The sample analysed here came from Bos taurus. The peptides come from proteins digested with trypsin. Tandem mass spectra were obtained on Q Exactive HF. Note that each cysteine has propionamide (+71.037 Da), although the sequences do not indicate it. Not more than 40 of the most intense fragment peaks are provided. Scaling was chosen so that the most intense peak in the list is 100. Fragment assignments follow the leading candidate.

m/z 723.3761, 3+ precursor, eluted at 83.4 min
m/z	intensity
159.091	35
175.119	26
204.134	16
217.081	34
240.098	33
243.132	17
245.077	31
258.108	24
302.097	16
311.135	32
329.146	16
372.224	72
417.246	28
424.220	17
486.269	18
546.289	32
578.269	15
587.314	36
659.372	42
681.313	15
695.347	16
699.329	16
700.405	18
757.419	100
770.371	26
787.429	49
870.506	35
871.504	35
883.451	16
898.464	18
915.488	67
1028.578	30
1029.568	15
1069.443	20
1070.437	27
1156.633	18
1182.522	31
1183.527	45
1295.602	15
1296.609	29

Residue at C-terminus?
R, that is, arginine.

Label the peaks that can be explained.
175.119 [y1+] | 240.098 [b2-H2O+] | 243.132 [int LE] | 258.108 [b2+] | 311.135 [b3-H2O+] | 329.146 [b3+] | 417.246 [y3+] | 424.220 [b4-H2O+] | 546.289 [y4+] | 659.372 [y5+] | 681.313 [b6-H2O+] | 699.329 [b6+] | 770.371 [b7+] | 787.429 [y6+] | 883.451 [b8+] | 898.464 [y7-NH3+] | 915.488 [y7+] | 1028.578 [y8+] | 1156.633 [y9+]

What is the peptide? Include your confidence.
EQALQEALEQLQQLELER (prob. 0.99)
Likely also present: DEGWLAEHMLILGITNPAGK, charge 3, m/z 722.37; its peaks: 204.134 [y2+] | 245.077 [b2+] | 302.097 [b3+] | 372.224 [y4+] | 486.269 [y5+] | 587.314 [y6+] | 757.419 [y8+] | 870.506 [y9+] | 1069.443 [b9+] | 1182.522 [b10+] | 1295.602 [b11+]